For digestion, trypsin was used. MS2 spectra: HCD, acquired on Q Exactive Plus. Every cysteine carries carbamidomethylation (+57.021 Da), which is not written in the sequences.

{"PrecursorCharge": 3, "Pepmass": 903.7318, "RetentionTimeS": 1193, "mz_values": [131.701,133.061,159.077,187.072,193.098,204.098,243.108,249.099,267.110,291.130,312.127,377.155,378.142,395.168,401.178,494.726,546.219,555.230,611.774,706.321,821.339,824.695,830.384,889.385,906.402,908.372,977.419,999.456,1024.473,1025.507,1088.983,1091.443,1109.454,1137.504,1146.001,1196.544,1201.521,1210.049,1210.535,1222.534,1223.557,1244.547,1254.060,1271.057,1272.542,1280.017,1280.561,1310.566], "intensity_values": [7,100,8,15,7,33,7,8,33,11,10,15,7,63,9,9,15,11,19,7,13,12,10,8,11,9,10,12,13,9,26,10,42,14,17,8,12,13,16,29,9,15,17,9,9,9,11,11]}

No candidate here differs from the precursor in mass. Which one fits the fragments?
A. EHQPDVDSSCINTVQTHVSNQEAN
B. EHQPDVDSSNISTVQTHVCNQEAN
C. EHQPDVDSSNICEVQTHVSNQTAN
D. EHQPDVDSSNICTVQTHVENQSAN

Final answer: D, EHQPDVDSSNICTVQTHVENQSAN.

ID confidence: 99%
Identified fragments:
y1	133.06
internal SA	159.08
y2-NH3	187.07
y2	204.10
internal NQ	243.11
b2-H2O	249.10
b2	267.11
y3	291.13
b3-H2O	377.16
b3-NH3	378.14
b3	395.17
y4-H2O	401.18
b10-H2O++	546.22
b10++	555.23
b11++	611.77
b6	706.32
b7	821.34
b16++	906.40
b8	908.37
y9	999.46
b18++	1024.47
b19++	1088.98
b10-H2O	1091.44
b10	1109.45
b20-NH3++	1137.50
b20++	1146.00
b21-NH3++	1201.52
b21++	1210.05
b11	1222.53
b22-H2O++	1244.55
b23-NH3++	1280.56